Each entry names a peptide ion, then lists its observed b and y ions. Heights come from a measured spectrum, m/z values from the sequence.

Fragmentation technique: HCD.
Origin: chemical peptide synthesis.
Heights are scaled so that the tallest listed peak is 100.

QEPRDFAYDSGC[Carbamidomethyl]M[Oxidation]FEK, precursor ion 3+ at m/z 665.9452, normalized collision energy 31
147.1128|39 [y1]
258.1085|28 [b2]
276.1554|15 [y2]
313.6483|3 [b5^2]
365.6486|4 [y5^2]
394.1593|9 [y6^2]
422.7010|11 [b7^2]
423.2238|32 [y3]
437.6753|15 [y7^2]
561.7462|4 [b9^2]
570.2592|23 [y4]
626.2892|8 [b5]
730.2899|28 [y5]
773.3577|15 [b6]
787.3060|64 [b13^2]
787.3113|64 [y6]
844.3948|87 [b7]
860.8401|13 [b14^2]
869.8636|98 [y14^2]
874.3433|100 [y7]
925.3615|58 [b15^2]
934.3849|9 [y15^2]
989.3703|85 [y8]
1007.4581|12 [b8]
1122.4851|14 [b9]
1152.4336|25 [y9]

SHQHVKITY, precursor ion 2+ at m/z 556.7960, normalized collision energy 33
182.0812|27 [y1]
225.0982|100 [b2]
283.1288|61 [y2]
353.1568|31 [b3]
359.1932|25 [b6^2]
396.2129|4 [y3]
415.7352|26 [b7^2]
466.2591|25 [b8^2]
490.2157|32 [b4]
513.2800|8 [y8^2]
524.3079|18 [y4]
589.2841|42 [b5]
623.3763|7 [y5]
717.3791|23 [b6]
760.4352|13 [y6]
830.4631|12 [b7]
888.4938|8 [y7]
931.5108|3 [b8]

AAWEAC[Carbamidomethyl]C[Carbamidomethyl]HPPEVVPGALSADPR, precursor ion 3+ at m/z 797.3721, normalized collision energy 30
143.0815|2 [b2]
175.1190|9 [y1]
272.1717|100 [y2]
329.1608|5 [b3]
442.2352|6 [y9^2]
458.2034|4 [b4]
529.2405|2 [b5]
545.2678|4 [y5]
655.2581|5 [b11^2]
658.3519|3 [y6]
702.8777|4 [y14^2]
704.7923|2 [b12^2]
729.3890|2 [y7]
786.4105|7 [y8]
883.4632|37 [y9]
931.4378|3 [y17^2]
966.9564|5 [y18^2]
982.5316|4 [y10]
986.3607|5 [b8]
1031.4777|4 [y19^2]
1124.5173|3 [y20^2]
1309.5089|3 [b11]
1404.7482|3 [y14]
1408.5773|5 [b12]
1507.6456|7 [b13]